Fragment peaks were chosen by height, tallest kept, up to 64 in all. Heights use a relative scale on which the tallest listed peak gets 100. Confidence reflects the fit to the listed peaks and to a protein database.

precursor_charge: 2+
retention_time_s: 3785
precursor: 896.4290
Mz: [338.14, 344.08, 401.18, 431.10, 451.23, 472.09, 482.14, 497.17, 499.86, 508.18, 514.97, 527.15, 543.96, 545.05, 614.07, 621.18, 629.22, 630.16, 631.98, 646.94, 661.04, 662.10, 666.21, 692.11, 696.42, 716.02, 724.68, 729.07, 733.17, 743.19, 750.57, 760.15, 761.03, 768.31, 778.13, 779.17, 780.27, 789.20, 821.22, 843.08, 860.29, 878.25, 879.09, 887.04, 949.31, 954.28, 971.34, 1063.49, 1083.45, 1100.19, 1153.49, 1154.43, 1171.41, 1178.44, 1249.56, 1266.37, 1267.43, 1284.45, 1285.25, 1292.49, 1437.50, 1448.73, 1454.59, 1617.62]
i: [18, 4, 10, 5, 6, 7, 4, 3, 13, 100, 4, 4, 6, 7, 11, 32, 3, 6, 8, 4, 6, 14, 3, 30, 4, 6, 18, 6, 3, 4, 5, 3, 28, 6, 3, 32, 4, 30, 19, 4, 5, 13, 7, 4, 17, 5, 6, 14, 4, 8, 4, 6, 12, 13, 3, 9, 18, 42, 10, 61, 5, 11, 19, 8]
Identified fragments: 338.14 -> y2, 451.23 -> y3, 508.18 -> y4, 621.18 -> y5, 692.11 -> y6, 821.22 -> y7, 949.31 -> y9, 1063.49 -> y10, 1178.44 -> y11, 1292.49 -> y12, 646.94 -> y12^2, 696.42 -> y13^2, 1448.73 -> y14, 724.68 -> y14^2, 789.20 -> y15^2, 344.08 -> b3, 401.18 -> b4, 499.86 -> b5, 614.07 -> b6, 729.07 -> b7, 843.08 -> b8, 971.34 -> b10, 1100.19 -> b11, 1171.41 -> b12, 1284.45 -> b13, 1454.59 -> b15, 1617.62 -> b16, 482.14 -> b5-H2O, 954.28 -> b10-NH3, 1083.45 -> b11-NH3, 1153.49 -> b12-H2O, 1154.43 -> b12-NH3, 1266.37 -> b13-H2O, 1267.43 -> b13-NH3, 1437.50 -> b15-NH3, 472.09 -> a5
Best match: DVEGVNDNGAEAIGLYR - almost certain, 99%
PTMs: none
Chemical formula: C75H118N22O29
Theoretical neutral mass: 1790.8435 Da
Error: -0.0 ppm
Share of listed intensity explained: 74%
Observed mass: 1790.843 Da
Order not shown by the fragments: D1-V2, G9-A10

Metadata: The proteins had been digested by trypsin. MS/MS on Orbitrap Fusion Lumos, fragmentation by CID. Fragment m/z values are accurate only to about 0.5.